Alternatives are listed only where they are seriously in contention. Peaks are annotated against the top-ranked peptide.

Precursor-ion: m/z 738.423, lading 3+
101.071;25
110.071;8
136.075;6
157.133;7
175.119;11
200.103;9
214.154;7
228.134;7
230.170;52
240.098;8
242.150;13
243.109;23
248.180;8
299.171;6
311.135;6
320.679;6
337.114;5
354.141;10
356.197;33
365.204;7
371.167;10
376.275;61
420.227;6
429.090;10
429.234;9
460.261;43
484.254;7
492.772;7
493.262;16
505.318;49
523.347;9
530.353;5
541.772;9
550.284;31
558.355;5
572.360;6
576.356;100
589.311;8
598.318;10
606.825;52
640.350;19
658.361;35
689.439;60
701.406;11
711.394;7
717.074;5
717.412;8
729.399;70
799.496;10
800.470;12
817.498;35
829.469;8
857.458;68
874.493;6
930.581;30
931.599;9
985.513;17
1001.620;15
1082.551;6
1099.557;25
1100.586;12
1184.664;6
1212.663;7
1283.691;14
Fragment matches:
y1 +K(tmt): 376.28
y2 +E: 505.32
y3 +A: 576.36
y4 +L: 689.44
y5 +Q: 817.50
y6 +L: 930.58
y7 +A: 1001.62
b2 +(tmt)-TE: 460.26
b4 +PT: 658.36
b5 +A: 729.40
b6 +Q: 857.46
b7 +Q: 985.51
b8 +N: 1099.56
b10 +LA: 1283.69
y5-NH3: 800.47
b4-H2O: 640.35
b5-H2O: 711.39
a5: 701.41
internal-AQ: 200.10
internal-LQ-CO: 214.15
internal-NL: 228.13
internal-LQ: 242.15
internal-QN: 243.11
internal-NLA: 299.17
internal-QQN: 371.17
internal-QQNL: 484.25
Imm-Q: 101.07
cleaved tag: 230.17
Likeliest peptide: (tmt)-TEPTAQQNLALQLAEK(tmt)
Confidence: secure, 99%
Mods: a TMT 6/10/11-plex tag on the N-terminus and a TMT 6/10/11-plex tag on K16 | Formula: C91[13C]8H167N23[15N]2O31 | Matched intensity: 69% | Backbone bonds with an ion: 13 of 15 | Neutral mass: 2212.247 Da

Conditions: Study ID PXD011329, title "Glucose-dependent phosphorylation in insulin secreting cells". Derived from Rattus norvegicus. Sample details: strain: INS-1E; material: cell lysate; medium: Krebs-Ringer bicarbonate HEPES buffer; multiplexed conditions: high glucose 16.7 mM and low glucose 2.5 mM at 5, 30 and 60 min. Enzyme used for proteolysis: trypsin. The measurements were made on LTQ Orbitrap Elite.